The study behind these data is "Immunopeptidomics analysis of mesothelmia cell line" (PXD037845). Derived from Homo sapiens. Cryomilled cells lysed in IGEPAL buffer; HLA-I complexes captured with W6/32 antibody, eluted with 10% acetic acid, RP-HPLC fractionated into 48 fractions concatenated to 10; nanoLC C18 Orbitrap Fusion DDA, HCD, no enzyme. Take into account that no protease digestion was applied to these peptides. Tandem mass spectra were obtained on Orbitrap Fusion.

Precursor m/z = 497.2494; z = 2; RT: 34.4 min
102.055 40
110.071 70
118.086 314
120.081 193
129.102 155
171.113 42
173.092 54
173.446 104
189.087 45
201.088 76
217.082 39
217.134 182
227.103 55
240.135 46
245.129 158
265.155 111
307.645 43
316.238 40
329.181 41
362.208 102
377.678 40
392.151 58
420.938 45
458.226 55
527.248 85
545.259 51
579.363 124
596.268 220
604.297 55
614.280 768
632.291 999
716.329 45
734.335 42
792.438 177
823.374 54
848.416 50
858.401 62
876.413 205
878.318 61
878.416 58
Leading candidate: KEAESSPFV
Estimated confidence: firm, 99%
PTMs: none
Molecular formula: C44H68N10O16
Calculated monoisotopic mass: 992.4815 Da
Precursor mass error: +2.8 ppm
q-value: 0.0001
Source protein: Endoplasmin (HSP90B1, P14625)
Order taken from the database: K1-A3
Identified fragments: b(6) (632.291), b(6)-H2O (614.280), y(1) (118.086), b(8) (876.413), F immonium (120.081), PF-CO internal (217.134), PF internal (245.129), y(2) (265.155), y(3) (362.208), b(5)-H2O (527.248), EA internal (201.088), b(8)-H2O (858.401), b(4) (458.226), a(6) (604.297), EA-CO internal (173.092), b(5) (545.259), a(8) (848.416), b(2)-H2O (240.135), ES-CO internal (189.087), b(6)-H2O²⁺ (307.645), b(3) (329.181), E immonium (102.055), ES internal (217.082)